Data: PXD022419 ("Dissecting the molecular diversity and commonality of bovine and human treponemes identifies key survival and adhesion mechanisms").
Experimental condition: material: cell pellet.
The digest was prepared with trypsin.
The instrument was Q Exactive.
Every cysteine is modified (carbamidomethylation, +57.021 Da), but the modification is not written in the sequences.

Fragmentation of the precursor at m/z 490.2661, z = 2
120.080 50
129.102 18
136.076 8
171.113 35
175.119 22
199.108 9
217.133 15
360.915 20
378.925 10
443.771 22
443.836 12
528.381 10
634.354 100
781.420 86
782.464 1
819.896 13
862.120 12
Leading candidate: TPFGTTTVR
Posterior probability: 90%
Calculated mass: 978.5134 Da
Mass error: +4.3 ppm
Bond coverage: 3 of 8
Neutral mass: 978.518 Da
Order taken from the database: T1-P2, G4-V8
Ions assigned:
* 634.354 = y6
* 781.420 = y7
* 120.080 = immonium F
* 171.113 = a2
* 175.119 = y1
* 199.108 = b2